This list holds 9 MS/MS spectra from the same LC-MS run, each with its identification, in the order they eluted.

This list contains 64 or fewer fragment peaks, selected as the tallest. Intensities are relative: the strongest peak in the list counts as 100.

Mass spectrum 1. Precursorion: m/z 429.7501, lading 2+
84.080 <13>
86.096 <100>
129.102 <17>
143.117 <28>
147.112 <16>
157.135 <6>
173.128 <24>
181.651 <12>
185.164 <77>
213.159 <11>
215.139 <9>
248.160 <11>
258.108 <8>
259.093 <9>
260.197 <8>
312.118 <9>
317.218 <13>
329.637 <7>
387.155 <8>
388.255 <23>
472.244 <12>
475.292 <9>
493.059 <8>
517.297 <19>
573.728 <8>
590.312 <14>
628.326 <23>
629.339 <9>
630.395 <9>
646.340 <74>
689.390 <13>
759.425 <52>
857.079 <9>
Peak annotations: Imm-L/I at 86.10, a2 at 185.16, y6 at 646.34, y7 at 759.43, y4 at 388.26, y6-H2O at 628.33, y5 at 517.30, y1-H2O at 129.10, y1 at 147.11, y3 at 317.22, Imm-K-NH3 at 84.08, b2 at 213.16, internal EE at 259.09, internal EAG at 258.11, y2 at 260.20
Peptide: VLEEAGLK (prob. 0.99)
Monoisotopic mass: 857.4858 Da | Bonds covered: 7 of 7 | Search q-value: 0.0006 | Neutral mass: 857.486 Da | Order not fixed by the main ion series: none

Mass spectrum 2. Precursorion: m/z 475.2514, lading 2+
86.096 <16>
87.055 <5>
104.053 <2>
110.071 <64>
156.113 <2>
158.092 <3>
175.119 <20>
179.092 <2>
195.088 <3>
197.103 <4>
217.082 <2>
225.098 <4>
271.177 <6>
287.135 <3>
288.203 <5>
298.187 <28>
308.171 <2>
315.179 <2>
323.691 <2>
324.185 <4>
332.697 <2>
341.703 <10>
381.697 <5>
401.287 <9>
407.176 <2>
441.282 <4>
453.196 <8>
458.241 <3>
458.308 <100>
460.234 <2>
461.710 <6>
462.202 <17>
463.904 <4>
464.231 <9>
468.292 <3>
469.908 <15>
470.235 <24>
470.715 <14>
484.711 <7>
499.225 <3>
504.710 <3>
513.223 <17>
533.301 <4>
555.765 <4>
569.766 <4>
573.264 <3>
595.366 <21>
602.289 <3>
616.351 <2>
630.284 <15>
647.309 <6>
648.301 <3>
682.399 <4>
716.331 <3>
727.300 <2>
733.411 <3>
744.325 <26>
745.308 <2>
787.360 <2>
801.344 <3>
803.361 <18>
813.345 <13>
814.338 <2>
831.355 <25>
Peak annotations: y1 at 175.12, Imm-L/I at 86.10, y2-NH3 at 271.18, y2 at 288.20, y5 at 533.30, y1-NH3 at 158.09, y7 at 733.41, y6-NH3++ at 315.18, b2 at 217.08, y6++ at 323.69
Peptide: TDSLTGSIR (prob. 0.90)
Monoisotopic mass: 948.4876 Da | Bonds covered: 5 of 8 | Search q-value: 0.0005 | Neutral mass: 948.488 Da | Order not fixed by the main ion series: T1-D2, T5-S7

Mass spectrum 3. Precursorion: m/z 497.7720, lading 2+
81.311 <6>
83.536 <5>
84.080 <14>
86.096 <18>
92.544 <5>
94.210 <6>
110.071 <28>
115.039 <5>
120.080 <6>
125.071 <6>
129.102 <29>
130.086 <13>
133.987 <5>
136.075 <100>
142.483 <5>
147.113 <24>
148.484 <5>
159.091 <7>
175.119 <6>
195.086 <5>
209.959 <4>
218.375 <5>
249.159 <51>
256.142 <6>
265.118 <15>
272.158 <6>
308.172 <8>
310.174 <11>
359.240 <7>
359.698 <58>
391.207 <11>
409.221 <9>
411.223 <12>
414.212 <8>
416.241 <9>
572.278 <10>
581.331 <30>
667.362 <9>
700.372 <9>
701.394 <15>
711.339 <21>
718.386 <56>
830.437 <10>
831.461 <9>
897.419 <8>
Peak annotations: Imm-Y at 136.08, y6++ at 359.70, y6 at 718.39, a2 at 249.16, y5 at 581.33, y1-H2O at 129.10, Imm-H at 110.07, y1 at 147.11, Imm-L/I at 86.10, internal TY at 265.12, Imm-K-NH3 at 84.08, y1-NH3 at 130.09, y3 at 411.22, y2 at 310.17, y7++ at 416.24, y7 at 831.46, b6-H2O at 667.36, internal HGLT at 409.22, y6-H2O at 700.37, internal IHG at 308.17, b3 at 414.21, internal GLT at 272.16, internal HG at 195.09
Peptide: YIHGLTYK (prob. 0.95)
Monoisotopic mass: 993.5284 Da | Bonds covered: 6 of 7 | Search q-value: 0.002 | Neutral mass: 993.529 Da | Order not fixed by the main ion series: G4-L5

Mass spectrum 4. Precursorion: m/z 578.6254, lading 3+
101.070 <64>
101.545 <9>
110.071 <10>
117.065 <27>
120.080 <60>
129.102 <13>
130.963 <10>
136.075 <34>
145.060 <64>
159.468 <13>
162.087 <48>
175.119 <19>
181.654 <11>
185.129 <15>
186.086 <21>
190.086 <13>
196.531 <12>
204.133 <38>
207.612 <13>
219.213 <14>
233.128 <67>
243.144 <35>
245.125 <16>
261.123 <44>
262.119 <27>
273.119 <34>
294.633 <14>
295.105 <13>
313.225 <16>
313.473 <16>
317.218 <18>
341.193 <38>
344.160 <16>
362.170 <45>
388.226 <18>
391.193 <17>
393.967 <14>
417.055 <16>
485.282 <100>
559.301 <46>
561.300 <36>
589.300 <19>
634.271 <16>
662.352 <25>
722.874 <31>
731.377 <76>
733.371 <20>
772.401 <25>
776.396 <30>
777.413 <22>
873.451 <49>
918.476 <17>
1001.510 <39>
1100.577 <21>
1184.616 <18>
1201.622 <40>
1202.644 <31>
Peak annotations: y13++ at 731.38, internal PY-CO at 233.13, b2 at 145.06, Imm-Q at 101.07, Imm-F at 120.08, y8 at 873.45, y5 at 559.30, internal PYT at 362.17, internal PY at 261.12, y11 at 1201.62, y9 at 1001.51, y3 at 341.19, y2 at 204.13, b3 at 273.12, Imm-Y at 136.08, y13-NH3++ at 722.87, a2 at 117.07, y7 at 772.40, y10 at 1100.58, internal GQ at 186.09, y11-NH3 at 1184.62, b6 at 634.27, a3 at 245.13, internal PYT-H2O at 344.16, y1-H2O at 129.10, Imm-H at 110.07
Peptide: SGQPYTVQTNVFAHGK (prob. 0.99)
Monoisotopic mass: 1732.8533 Da | Bonds covered: 10 of 15 | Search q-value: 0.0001 | Neutral mass: 1732.854 Da | Order not fixed by the main ion series: S1-G2, P4-Y5, N10-V11, F12-A13, G15-K16

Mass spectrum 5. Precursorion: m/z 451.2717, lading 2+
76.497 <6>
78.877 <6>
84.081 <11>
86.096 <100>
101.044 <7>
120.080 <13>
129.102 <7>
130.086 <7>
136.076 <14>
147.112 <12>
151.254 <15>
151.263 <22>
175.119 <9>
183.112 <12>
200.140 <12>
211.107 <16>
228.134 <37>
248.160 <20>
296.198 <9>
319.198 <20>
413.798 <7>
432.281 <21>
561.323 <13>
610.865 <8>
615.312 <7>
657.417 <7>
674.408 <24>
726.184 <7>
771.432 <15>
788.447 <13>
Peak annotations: Imm-L/I at 86.10, b2 at 228.13, y6 at 674.41, y4 at 432.28, y3 at 319.20, y2 at 248.16, b2-NH3 at 211.11, y5 at 561.32, y7 at 788.45, a2 at 200.14, y1 at 147.11, Imm-K-NH3 at 84.08, y1-H2O at 129.10, y1-NH3 at 130.09
Peptide: LNLELATK (prob. 0.99)
Monoisotopic mass: 900.5280 Da | Bonds covered: 7 of 7 | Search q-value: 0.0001 | Neutral mass: 900.529 Da | Order not fixed by the main ion series: none

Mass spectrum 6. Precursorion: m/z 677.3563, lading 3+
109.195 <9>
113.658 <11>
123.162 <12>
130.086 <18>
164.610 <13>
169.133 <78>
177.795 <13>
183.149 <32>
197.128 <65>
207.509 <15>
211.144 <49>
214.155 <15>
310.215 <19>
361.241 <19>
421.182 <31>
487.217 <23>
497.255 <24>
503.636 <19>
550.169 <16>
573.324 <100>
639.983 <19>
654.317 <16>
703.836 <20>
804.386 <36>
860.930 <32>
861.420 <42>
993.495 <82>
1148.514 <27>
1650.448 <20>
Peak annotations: y5 at 573.32, y9 at 993.50, internal PV-CO at 169.13, internal PV at 197.13, b2 at 211.14, y15++ at 804.39, a2 at 183.15, y16++ at 860.93, internal PHAD at 421.18, y9++ at 497.26, y3 at 361.24, b3 at 310.22, y1-NH3 at 130.09, y12++ at 654.32
Peptide: IPVISNVDAQPHADPDTIK (prob. 0.90)
Monoisotopic mass: 2029.0480 Da | Bonds covered: 7 of 18 | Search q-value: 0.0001 | Neutral mass: 2029.047 Da | Order not fixed by the main ion series: I1-P2, S5-V7, D8-Q10, P11-D14, P15-D16, T17-K19

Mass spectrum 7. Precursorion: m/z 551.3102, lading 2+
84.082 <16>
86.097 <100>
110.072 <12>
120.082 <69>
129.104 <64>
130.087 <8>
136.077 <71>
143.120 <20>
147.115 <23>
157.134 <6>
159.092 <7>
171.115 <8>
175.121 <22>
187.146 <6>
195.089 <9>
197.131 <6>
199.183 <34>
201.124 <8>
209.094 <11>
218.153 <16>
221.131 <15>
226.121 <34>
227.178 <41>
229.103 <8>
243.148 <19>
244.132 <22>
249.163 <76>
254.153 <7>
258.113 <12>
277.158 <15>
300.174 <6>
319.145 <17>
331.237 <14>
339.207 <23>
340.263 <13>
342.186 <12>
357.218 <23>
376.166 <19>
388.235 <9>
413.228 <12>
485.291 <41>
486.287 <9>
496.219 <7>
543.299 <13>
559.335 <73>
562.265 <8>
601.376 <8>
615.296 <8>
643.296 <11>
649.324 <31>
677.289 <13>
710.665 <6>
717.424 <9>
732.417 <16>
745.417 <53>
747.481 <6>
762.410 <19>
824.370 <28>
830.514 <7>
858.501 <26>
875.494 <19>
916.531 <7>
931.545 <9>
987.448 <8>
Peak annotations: Imm-L/I at 86.10, y5 at 559.34, y1-H2O at 129.10, y6 at 745.42, y8-NH3++ at 485.29, b2-H2O at 226.12, y7 at 858.50, y1 at 147.12, b3-H2O at 339.21, b3 at 357.22, b2 at 244.13, Imm-K-NH3 at 84.08, y2 at 218.15, y3 at 331.24, b4 at 543.30, internal PML at 342.19, internal PMLA at 413.23, y1-NH3 at 130.09, y2-NH3 at 201.12, Imm-W at 159.09
Peptide: DKLWPMLAK (prob. 0.99)
Monoisotopic mass: 1100.6052 Da | Bonds covered: 6 of 8 | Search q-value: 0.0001 | Protein's organism: Arabidopsis thaliana | Neutral mass: 1100.606 Da | Order not fixed by the main ion series: D1-K2, P5-M6

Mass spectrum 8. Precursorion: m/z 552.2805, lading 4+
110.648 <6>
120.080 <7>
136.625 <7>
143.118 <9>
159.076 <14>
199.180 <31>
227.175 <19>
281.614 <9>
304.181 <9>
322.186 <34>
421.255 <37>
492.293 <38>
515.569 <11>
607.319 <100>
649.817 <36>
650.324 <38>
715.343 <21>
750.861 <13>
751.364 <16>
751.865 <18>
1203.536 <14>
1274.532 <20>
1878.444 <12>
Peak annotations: y5 at 607.32, b11++ isotope at 650.32, y4 at 492.29, y3 at 421.26, b11++ at 649.82, y2 at 322.19, a2 at 199.18, b12++ at 715.34, b2 at 227.18, b13++ 2nd isotope at 751.87, b13++ isotope at 751.36, b13++ at 750.86, Imm-F at 120.08
Peptide: ILSQDKEHFAEMAVDAVFR (prob. 0.90)
Monoisotopic mass: 2205.0888 Da | Bonds covered: 8 of 18 | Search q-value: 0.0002 | Protein's organism: Arabidopsis thaliana | Neutral mass: 2205.093 Da | Order not fixed by the main ion series: S3-E11, F18-R19

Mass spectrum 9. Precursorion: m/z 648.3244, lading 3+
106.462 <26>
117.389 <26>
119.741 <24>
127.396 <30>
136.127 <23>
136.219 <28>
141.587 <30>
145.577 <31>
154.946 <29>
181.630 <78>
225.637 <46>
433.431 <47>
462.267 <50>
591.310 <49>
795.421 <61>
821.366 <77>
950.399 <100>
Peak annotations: y8 at 950.40, y7 at 821.37, b7 at 795.42, y4 at 462.27, y5 at 591.31
Peptide: GPILPWMVVEDDESSLR (prob. 0.90)
Monoisotopic mass: 1941.9506 Da | Bonds covered: 5 of 16 | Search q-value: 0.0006 | Neutral mass: 1941.951 Da | Order not fixed by the main ion series: G1-M7, S14-R17

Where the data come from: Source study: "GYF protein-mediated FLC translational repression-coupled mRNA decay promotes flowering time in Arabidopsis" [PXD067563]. Source species: Arabidopsis thaliana. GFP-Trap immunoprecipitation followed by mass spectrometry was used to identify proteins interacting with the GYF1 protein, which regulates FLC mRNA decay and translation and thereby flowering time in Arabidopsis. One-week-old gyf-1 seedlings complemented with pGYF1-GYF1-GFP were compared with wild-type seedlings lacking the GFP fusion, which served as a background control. Conditions of this sample: material: seedlings; time: 1 week old; genotype: wild type; treatment: GFP-Trap pull-down; extract: GFP-Trap immunoprecipitate, on-bead digest. Protein cleavage by trypsin. Run on Orbitrap Eclipse, fragmented with HCD.